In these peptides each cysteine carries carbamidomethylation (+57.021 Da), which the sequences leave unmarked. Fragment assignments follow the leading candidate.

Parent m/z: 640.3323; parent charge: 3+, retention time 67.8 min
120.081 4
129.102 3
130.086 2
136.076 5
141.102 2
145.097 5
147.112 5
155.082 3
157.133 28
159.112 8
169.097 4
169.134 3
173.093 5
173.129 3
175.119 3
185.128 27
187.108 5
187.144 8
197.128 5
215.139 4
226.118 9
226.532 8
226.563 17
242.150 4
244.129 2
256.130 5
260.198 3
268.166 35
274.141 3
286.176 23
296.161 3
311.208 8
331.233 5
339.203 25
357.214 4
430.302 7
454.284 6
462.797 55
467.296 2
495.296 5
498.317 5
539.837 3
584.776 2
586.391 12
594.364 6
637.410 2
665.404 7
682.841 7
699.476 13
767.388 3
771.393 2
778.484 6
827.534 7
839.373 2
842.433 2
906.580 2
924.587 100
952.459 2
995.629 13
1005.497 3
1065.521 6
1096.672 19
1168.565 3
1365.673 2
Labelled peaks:
y1	175.119
y6	771.393
y7	842.433
y8	1005.497
y9	1168.565
y11²⁺	682.841
b2	187.108
b3	274.141
b2-H2O	169.097
b3-H2O	256.130
a2	159.112
Y immonium	136.076
Possible identities:
- SVSIPAPVYYAHIVCSR: fairly high, 90%
PTMs: only the fixed ones | Molecular formula: C87H135N23O24S | Mass error: -1.1 ppm | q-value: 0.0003 | Stretches of unproven order: S1-V2, I4-A6, P7-V8, H12-S16
Likely interfering peptide: ALTAPQLGVVALK, 2+, precursor 640.90. Ions: y1 147.112, b2 185.128, y2 260.198, b3 286.176, y3 331.233, b4 357.214, y4 430.302, y6 586.391, y7 699.476, y8 827.534, y9 924.587, y10 995.629, y11 1096.672

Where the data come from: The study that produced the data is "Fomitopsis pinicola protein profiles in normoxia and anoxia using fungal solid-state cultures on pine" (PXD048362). Taxon: Fomitopsis pinicola. The peptides come from proteins digested with trypsin. Data were collected on Orbitrap Exploris 480.